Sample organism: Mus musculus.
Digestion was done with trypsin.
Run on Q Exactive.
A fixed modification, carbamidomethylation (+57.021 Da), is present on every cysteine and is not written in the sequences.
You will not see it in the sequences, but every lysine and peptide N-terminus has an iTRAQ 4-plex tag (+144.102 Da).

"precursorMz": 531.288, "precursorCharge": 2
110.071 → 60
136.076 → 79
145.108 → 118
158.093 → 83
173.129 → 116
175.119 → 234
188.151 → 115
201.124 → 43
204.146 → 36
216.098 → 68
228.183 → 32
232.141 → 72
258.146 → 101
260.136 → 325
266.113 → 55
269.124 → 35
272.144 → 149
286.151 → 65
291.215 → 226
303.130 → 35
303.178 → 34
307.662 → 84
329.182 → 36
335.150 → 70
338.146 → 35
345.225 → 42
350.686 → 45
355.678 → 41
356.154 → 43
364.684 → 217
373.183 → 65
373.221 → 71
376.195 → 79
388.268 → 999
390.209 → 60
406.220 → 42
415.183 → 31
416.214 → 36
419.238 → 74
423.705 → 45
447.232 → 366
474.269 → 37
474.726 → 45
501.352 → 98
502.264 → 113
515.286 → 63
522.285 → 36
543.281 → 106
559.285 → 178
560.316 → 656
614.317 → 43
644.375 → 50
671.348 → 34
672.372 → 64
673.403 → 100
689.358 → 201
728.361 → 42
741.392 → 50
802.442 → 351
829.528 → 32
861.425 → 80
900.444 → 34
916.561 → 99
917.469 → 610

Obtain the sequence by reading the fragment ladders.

The precursor at m/z 531.288, charge 2+, has a neutral mass of 1060.561 Da.

With water plus a proton (19.018) as the starting point, the y ladder from the C-terminus reads:
y1 175.119: +156.101 = R
y2 303.178: +128.059 = Q
y3 390.209: +87.031 = S
y5 560.316: +170.107 = a mass that would fit A + V, or G + L/I
y6 689.358: +129.042 = E
y7 802.442: +113.084 = L/I
From the end of the y ladder to the whole peptide (MH+): 259.13 = D with the terminal +144.10

The b series is read from the N-terminus and starts from a proton (1.007):
b1 260.136: +259.129 = D with the terminal +144.10
b2 373.221: +113.085 = L/I
b3 502.264: +129.043 = E
b4 559.285: +57.021 = G
b5 672.372: +113.087 = L/I
Going from the last b ion to the whole peptide (MH+ minus water): 371.19 = a gap of unknown composition

Peptide: DLEGLSQR | calculated mass: 1060.563 Da. These steps cannot tell L from I.

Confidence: 0.99
Annotation:
560.316	y(5)
802.442	y(7)
260.136	b(1)
175.119	y(1)
689.358	y(6)
559.285	b(4)
145.108	intact tag
502.264	b(3)
258.146	int(GLS)
158.093	y(1)-NH3
232.141	a(1)
373.221	b(2)
373.183	y(3)-NH3
286.151	y(2)-NH3
672.372	b(5)
390.209	y(3)
644.375	a(5)
741.392	b(6)-H2O
345.225	a(2)
474.269	a(3)
522.285	prec-H2O²⁺
329.182	int(LSQ)
671.348	y(6)-H2O
303.178	y(2)